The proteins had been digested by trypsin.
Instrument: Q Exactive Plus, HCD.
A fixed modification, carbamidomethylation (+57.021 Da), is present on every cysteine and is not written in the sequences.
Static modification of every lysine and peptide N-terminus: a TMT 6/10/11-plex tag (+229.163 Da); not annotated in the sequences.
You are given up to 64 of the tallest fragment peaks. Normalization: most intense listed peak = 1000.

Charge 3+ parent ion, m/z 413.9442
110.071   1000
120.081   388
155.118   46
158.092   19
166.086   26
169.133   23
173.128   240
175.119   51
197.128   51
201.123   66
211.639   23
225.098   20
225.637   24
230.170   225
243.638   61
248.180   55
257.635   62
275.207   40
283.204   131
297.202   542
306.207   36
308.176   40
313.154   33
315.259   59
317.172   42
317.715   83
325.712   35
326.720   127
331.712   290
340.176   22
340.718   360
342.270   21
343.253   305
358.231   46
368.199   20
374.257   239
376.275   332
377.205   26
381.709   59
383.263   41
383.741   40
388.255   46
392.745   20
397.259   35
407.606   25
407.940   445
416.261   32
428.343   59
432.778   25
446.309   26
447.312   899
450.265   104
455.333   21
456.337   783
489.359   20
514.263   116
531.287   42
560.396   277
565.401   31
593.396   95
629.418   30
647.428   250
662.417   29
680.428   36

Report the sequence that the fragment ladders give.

Given a precursor m/z of 413.9442 and a charge of 3+, the neutral mass equals 1238.811 Da.

Reading the y ions from the C-terminus, with water plus a proton (19.018) as the start:
y1 376.275: +357.257 = K(+229.16)
y2 447.312: +71.037 = A
y3 560.396: +113.084 = L/I
y4 647.428: +87.032 = S
Mass difference, last y ion to MH+: 592.39 = residues not identified by this step

Stepping through the b ions from the N-terminus, beginning from a proton (1.007):
b1 343.253: +342.246 = L/I with the terminal +229.16
b2 456.337: +113.084 = L/I
b3 593.396: +137.059 = H
b4 680.428: +87.032 = S
From the final b ion to the whole peptide (MH+ minus water): 541.38 = residues not identified by this step

Result: IIHSLAK, 1238.812 Da (calculated). Telling L from I takes more than these masses.

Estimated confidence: almost certain, 99%
Fragment ions:
110.071 → immonium H
447.312 → y2
456.337 → b2
297.202 → b3 2+
407.940 → p-H2O 3+
340.718 → b4 2+
376.275 → y1
343.253 → b1
331.712 → b4-H2O 2+
560.396 → y3
647.428 → y4
173.128 → internal-SL-CO
230.170 → tag ion
593.396 → b3
201.123 → internal-SL
315.259 → a1
428.343 → a2
388.255 → b5-H2O 2+
383.741 → y5-H2O 2+
680.428 → b4
397.259 → b5 2+
565.401 → a3
629.418 → y4-H2O
662.417 → b4-H2O
432.778 → b6 2+
392.745 → y5 2+
225.098 → internal-HS